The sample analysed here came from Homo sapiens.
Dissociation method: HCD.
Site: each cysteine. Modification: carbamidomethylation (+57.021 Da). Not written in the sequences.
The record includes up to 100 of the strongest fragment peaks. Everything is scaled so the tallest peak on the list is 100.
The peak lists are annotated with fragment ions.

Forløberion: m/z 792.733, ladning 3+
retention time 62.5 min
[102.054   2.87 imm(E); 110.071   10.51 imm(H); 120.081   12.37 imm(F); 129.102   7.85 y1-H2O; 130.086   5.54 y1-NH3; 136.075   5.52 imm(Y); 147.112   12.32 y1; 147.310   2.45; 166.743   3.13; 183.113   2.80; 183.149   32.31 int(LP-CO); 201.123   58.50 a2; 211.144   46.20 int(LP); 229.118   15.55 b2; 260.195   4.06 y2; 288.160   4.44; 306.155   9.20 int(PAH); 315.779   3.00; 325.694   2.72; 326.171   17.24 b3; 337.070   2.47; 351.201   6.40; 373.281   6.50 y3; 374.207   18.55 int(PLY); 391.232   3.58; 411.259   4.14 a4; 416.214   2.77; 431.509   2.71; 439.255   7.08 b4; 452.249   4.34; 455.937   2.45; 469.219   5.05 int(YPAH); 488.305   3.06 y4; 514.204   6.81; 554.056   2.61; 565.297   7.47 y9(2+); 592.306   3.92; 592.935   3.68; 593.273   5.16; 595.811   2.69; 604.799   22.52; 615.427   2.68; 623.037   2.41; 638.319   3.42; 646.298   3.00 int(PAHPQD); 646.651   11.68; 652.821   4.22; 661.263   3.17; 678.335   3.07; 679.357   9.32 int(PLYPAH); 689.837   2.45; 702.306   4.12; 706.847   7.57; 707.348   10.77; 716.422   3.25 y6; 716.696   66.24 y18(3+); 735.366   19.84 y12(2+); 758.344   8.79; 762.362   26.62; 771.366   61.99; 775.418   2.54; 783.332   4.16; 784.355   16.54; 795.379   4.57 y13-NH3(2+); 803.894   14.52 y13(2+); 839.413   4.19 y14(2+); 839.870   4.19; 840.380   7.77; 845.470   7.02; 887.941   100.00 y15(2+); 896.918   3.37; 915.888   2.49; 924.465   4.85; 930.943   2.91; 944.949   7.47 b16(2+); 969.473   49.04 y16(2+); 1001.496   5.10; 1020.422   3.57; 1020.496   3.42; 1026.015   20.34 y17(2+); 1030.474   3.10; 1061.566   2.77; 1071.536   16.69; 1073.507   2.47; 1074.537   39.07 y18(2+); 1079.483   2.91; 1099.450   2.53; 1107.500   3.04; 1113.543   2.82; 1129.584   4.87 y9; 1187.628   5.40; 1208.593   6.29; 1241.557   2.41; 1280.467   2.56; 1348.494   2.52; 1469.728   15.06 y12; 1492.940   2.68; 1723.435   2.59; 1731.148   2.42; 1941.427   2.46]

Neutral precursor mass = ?
Subtract 1.00728 from the m/z and multiply the result by 3: 2375.177 Da.

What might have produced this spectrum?
DLPLYPAHPQDFHEVEDLIK
Estimated confidence: 0.99